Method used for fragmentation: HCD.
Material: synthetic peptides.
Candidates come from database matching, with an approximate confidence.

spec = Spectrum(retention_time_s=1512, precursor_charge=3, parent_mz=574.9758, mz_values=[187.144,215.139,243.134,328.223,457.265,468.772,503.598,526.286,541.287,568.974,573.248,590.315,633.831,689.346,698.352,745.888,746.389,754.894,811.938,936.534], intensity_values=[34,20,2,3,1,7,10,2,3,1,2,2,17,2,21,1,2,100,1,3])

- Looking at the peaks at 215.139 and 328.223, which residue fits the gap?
  The distance between the peaks is 113.084, which fits the residue mass of leucine or isoleucine (L/I), 113.084.

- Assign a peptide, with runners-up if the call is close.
  TILESQDPLGKHQTR (99%)

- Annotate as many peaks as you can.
  541.287 y4+, 936.534 y8+, 468.772 y8++, 526.286 y9++, 590.315 y10++, 633.831 y11++, 698.352 y12++, 754.894 y13++, 503.598 y13+++, 215.139 b2+, 328.223 b3+, 457.265 b4+, 689.346 y12-H2O++, 745.888 y13-H2O++, 187.144 a2+, 568.974 precursor-H2O+++, 243.134 internal LE, 746.389 y13-H2O++ M+1